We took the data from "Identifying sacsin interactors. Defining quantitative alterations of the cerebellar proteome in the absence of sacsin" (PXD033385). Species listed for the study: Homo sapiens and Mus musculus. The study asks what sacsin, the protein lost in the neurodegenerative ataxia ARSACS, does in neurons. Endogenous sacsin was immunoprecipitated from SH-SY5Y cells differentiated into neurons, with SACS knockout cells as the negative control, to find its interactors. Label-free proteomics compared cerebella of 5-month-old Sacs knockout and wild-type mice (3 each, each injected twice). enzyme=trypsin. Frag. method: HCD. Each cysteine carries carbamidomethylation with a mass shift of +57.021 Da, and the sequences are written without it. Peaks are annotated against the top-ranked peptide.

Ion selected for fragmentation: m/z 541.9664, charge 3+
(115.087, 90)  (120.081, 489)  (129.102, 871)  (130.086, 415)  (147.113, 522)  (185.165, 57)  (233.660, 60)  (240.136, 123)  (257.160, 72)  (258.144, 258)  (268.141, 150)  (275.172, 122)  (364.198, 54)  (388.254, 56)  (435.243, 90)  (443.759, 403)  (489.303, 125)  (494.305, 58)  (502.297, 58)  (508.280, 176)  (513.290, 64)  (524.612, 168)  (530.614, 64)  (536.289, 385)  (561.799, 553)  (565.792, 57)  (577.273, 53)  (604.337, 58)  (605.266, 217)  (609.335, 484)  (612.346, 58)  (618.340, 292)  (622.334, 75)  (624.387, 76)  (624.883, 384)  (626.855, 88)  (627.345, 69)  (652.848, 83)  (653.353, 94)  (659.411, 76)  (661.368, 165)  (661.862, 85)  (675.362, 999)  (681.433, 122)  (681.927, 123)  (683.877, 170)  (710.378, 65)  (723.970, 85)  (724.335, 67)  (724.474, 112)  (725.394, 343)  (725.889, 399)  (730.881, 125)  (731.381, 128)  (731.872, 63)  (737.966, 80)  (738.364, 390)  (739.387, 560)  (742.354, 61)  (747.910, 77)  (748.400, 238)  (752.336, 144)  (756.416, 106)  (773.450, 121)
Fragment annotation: y1 (147.113), y2 (275.172), y4 (502.297), y7++ (443.759), y8++ (508.280), y9++ (565.792), y10++ (622.334), b2 (268.141), b4 (494.305), b5 (609.335), b9++ (561.799), b10++ (618.340), b11++ (675.362), b12++ (739.387), y1-H2O (129.102), y1-NH3 (130.086), y2-H2O (257.160), y2-NH3 (258.144), y7-NH3++ (435.243), b3-NH3 (364.198), b12-NH3++ (730.881), precursor-NH3+++ (536.289), b12-NH3++ 13C (731.381)
Proposed peptides:
#1 (-17.03)-QRIIDEIRDLNQK, almost certain
Chemical formula: C69H118N22O23
Theoretical neutral mass: 1622.8740 Da
Share of listed intensity explained: 55%
Likely co-fragmented peptide: DREGFFTNGLTLGAK/3 at m/z 542.61, with y4 (388.254), y5 (489.303), b5 (605.266), y7 (659.411), b6 (752.336), y8 (773.450)